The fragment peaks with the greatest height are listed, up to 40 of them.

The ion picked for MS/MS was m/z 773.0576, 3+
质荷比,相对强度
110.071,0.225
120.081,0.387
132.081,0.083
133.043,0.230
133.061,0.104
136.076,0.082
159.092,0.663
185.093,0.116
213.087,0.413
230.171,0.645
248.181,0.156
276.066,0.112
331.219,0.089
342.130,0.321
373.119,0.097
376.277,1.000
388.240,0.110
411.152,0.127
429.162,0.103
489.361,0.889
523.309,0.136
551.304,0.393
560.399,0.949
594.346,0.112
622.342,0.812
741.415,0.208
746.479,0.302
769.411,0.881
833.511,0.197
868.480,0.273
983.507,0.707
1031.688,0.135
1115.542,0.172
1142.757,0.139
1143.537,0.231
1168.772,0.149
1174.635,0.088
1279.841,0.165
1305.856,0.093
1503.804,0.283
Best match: (tmt)-TGYAFVDC(cam)PDESWALK(tmt), probability 99%
Modified residues: a TMT 6/10/11-plex tag on the N-terminus, carbamidomethylation on C8 and a TMT 6/10/11-plex tag on K16 | Molecular formula: C100[13C]8H159N21[15N]2O31S | Calculated mass: 2316.1502 Da | Precursor mass error: +0.3 ppm | Bond coverage: 13 of 15 | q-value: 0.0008 | Source protein: Insulin-like growth factor 2 mRNA-binding protein 3 (IGF2BP3, O00425) | Location: 37-52 | Taxon: Homo sapiens | Neutral mass: 2316.151 Da | Residues whose order the peaks leave open: P9-E11
Peak annotations:
mz,ion
120.081,imm. F
133.043,imm. C(cam)
136.076,imm. Y
159.092,imm. W
185.093,internal PD-CO
213.087,internal PD
230.171,intact tag
276.066,internal DC(cam)
331.219,b1
342.130,internal PDE
373.119,internal DC(cam)P
376.277,y1
388.240,b2
429.162,internal PDES
489.361,y2
523.309,a3
551.304,b3
560.399,y3
594.346,a4
622.342,b4
741.415,a5
746.479,y4
769.411,b5
833.511,y5
868.480,b6
983.507,b7
1115.542,a8
1143.537,b8
1174.635,y8

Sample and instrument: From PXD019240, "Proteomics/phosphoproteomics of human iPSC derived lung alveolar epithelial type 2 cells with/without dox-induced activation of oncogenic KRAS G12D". Sampled organism(s): Homo sapiens. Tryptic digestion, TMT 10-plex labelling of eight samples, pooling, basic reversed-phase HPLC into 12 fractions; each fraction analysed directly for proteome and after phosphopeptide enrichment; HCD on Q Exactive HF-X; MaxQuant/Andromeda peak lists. Sample details: strain: iPSC line with NKX2-1 GFP and SFTPC tdTomato reporters; material: iPSC-derived alveolar epithelial type 2 cells; genotype: doxycycline-inducible KRAS G12D in AAVS1; extract: whole proteome; tmt mix: doxycycline vs vehicle. The digestion used trypsin. Measured on Q Exactive HF-X. Note that fragments of known charge are reported as if singly charged.